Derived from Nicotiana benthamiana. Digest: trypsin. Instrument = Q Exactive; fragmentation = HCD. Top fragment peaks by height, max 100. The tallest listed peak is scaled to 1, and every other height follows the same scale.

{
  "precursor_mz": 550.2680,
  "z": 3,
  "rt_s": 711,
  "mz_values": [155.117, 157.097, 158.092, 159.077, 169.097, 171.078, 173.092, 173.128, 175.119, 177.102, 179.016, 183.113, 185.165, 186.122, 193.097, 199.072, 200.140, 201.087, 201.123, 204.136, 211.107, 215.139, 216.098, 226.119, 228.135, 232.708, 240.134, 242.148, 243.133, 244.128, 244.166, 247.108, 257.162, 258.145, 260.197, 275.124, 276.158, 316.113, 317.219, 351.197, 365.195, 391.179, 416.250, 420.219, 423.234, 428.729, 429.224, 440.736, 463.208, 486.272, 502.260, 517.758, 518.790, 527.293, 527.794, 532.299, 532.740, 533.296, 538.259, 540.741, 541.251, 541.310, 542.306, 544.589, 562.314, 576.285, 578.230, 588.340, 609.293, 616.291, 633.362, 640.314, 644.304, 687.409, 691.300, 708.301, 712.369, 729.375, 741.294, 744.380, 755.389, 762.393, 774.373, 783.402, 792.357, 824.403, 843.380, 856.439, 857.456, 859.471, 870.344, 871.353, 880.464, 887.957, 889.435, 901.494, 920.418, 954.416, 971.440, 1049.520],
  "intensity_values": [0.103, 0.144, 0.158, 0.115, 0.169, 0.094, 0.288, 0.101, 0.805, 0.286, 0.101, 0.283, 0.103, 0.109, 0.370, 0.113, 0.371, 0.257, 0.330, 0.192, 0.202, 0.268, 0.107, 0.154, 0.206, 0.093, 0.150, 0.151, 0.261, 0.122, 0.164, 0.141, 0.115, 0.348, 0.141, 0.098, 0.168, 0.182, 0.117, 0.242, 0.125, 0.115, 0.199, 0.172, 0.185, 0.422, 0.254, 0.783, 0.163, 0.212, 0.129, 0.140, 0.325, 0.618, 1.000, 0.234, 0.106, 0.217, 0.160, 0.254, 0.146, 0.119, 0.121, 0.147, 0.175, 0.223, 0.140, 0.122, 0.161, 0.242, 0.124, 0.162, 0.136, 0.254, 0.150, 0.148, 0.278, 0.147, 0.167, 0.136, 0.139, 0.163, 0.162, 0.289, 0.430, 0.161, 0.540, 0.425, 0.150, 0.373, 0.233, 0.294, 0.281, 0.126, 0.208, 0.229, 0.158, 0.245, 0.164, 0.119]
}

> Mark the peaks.
mz,ion
416.250,y4
576.285,y5
691.300,y6
792.357,y7
920.418,y8
228.135,b2
365.195,b3
502.260,b4
616.291,b5
729.375,b6
429.224,b7^2
201.123,y2-NH3
211.107,b2-NH3
420.219,b7-H2O^2
200.140,a2
544.589,precursor-NH3^3

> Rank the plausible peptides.
NIHHNLQTDC[Carbamidomethyl]PTAK
Est. probability: 0.99

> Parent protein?
Uncharacterized protein LOC104222179 (LOC104222179, A0A1U7WAJ0, Nicotiana sylvestris), residues 39 to 52 (shared; other genes: 2).